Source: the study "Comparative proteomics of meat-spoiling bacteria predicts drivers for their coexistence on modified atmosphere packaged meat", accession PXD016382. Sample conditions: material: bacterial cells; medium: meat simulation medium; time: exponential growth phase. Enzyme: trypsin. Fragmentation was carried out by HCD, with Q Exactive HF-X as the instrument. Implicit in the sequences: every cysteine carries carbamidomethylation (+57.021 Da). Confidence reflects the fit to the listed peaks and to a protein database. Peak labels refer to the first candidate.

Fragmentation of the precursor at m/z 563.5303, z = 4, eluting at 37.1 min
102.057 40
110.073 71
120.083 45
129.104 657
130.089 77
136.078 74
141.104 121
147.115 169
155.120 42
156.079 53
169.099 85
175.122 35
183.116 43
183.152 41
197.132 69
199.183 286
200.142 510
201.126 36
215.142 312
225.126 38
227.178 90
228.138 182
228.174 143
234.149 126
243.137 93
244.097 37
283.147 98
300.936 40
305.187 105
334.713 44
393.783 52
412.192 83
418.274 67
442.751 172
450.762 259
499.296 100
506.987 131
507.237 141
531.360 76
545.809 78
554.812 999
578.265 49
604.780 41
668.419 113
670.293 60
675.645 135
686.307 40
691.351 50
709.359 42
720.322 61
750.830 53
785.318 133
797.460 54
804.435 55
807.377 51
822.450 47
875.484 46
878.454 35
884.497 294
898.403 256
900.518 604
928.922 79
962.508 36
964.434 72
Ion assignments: 102.057 = immonium E | 110.073 = immonium H | 129.104 = y1-H2O | 130.089 = y1-NH3 | 136.078 = immonium Y | 147.115 = y1 | 199.183 = a2 | 227.178 = b2 | 506.987 = y17++++ | 507.237 = y17++++ iso1 | 604.780 = y10++ | 675.645 = y17+++ | 686.307 = y11++ | 720.322 = y6 | 750.830 = y12++ | 807.377 = y13++ | 928.922 = y15++ | 964.434 = y16++
Top hit: LLPANEIEYHDHVNENSEK (prob. 0.90)
PTMs: none
Chemical formula: C97H147N27O35
Calculated monoisotopic mass: 2250.0553 Da
Precursor mass error: +16.3 ppm
Share of listed intensity explained: 27%
Bonds covered: 9 of 18
Species: Brochothrix thermosphacta
Order not shown by the fragments: N5-E6, H10-V13, N14-E18